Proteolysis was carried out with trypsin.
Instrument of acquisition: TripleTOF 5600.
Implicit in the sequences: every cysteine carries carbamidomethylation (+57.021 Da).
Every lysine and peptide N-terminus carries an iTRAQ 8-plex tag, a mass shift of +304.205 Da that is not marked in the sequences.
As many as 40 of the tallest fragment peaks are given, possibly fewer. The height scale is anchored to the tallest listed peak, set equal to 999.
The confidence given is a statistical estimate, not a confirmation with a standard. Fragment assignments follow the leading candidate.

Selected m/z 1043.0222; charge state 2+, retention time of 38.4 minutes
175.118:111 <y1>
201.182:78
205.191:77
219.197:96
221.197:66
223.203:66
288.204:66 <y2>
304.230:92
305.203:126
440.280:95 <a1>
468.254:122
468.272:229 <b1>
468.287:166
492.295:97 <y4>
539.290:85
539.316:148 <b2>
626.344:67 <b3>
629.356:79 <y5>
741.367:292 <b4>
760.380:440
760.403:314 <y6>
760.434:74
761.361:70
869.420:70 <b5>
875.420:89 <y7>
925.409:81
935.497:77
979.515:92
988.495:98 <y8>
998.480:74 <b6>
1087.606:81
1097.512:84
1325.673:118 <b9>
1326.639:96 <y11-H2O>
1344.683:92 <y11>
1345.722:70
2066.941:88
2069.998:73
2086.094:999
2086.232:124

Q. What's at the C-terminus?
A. Arginine [R].

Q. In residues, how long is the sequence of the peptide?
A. 15 amino acid residues.

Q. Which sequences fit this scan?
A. YASDQEVLDMHGFLR
Match probability: 0.90
Other contenders: nothing close

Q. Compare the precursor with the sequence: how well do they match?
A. Using the theoretical m/z of 1043.0225, one obtains an error of -0.3 ppm.

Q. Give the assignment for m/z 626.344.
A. The m/z 626.344 peak is b3, meaning the first 3 residues (YAS), charge 1+.